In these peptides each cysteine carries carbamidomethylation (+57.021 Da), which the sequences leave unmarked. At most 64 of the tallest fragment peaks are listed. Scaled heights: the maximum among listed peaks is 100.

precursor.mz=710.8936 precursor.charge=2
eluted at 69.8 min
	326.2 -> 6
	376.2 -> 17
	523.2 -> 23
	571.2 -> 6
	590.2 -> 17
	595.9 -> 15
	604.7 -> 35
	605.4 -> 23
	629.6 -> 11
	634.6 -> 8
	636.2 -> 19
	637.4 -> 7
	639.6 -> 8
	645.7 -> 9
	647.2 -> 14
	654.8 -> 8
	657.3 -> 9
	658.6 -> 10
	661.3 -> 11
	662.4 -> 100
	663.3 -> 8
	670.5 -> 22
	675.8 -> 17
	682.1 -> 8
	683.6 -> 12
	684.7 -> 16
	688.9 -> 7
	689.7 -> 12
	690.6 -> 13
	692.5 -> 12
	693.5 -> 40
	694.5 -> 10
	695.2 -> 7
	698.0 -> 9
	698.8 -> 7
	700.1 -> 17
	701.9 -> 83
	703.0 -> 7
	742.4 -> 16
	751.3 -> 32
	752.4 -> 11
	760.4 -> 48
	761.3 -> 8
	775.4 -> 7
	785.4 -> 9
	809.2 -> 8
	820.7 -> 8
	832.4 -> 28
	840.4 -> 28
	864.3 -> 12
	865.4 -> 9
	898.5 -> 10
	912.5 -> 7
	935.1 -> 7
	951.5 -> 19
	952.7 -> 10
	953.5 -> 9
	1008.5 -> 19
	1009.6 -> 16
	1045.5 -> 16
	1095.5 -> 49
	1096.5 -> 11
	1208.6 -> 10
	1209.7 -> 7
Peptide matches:
#1 VLISGSLDLFSNR, 99%
Monoisotopic mass: 1419.7722 Da | Explained intensity: 42% | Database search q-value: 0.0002 | Measured neutral mass: 1419.773 Da | Order taken from the database: S11-R13
Annotated peaks: [(326.2, "b3"), (376.2, "y3"), (523.2, "y4"), (604.7, "y11++"), (636.2, "y5"), (637.4, "y5 13C"), (661.3, "y12++"), (670.5, "b7"), (701.9, "prec-H2O++"), (751.3, "y6"), (752.4, "y6 13C"), (785.4, "b8"), (864.3, "y7"), (898.5, "b9"), (951.5, "y8"), (952.7, "y8 13C"), (1008.5, "y9"), (1009.6, "y9 13C"), (1045.5, "b10"), (1095.5, "y10"), (1096.5, "y10 13C"), (1208.6, "y11"), (1209.7, "y11 13C")]

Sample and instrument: Protein cleavage by trypsin. Peptide fragmentation: CID. The fragment scans are low resolution (about ±0.5 m/z).